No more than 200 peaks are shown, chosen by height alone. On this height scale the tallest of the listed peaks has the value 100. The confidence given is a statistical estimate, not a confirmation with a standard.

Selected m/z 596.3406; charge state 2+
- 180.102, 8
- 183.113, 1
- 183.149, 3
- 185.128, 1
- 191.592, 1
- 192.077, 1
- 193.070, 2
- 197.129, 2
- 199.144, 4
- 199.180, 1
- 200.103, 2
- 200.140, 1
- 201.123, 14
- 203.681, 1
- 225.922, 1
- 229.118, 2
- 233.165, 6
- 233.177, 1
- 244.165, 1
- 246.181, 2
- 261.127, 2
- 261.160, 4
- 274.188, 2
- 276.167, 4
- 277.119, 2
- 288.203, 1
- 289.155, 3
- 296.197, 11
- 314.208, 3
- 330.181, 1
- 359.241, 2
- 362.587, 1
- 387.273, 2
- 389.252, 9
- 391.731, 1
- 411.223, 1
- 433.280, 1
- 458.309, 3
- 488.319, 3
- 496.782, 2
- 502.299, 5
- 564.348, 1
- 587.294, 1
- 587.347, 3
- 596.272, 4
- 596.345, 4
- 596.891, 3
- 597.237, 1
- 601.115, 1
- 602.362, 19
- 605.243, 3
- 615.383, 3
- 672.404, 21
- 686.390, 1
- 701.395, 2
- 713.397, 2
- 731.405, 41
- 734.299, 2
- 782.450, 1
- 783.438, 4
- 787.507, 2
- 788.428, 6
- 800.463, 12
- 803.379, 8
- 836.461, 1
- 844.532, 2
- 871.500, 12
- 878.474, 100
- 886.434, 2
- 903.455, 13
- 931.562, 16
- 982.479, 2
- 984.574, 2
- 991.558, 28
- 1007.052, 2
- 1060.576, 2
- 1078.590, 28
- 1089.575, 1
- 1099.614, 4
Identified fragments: b2-H2O 183.113; b2 201.123; int. IF-CO 233.165; int. IF 261.160; y2 276.167; int. FE 277.119; b3-H2O 296.197; b3 314.208; y3 389.252; y4 488.319; precursor++ 596.345; y5 602.362; y6-H2O 713.397; y6 731.405; y7 878.474; y8 991.558; y9-H2O 1060.576; y9 1078.590
Best match: LSIFENVLTR (99%)
Modifications: none | Elemental formula: C54H90N14O16 | Calculated monoisotopic mass: 1190.6659 Da | Mass error: +0.6 ppm | Bond coverage: 8 of 9 | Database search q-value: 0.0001 | Measured neutral mass: 1190.667 Da | Order not shown by the fragments: T9-R10

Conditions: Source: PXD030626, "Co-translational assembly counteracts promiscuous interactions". Species: Saccharomyces cerevisiae. Conditions of this sample: material: affinity pull-down eluate. The enzyme used for digestion was trypsin. Acquisition instrument: Orbitrap Fusion Lumos. Charge deconvolution was applied to those fragments whose charge was readable.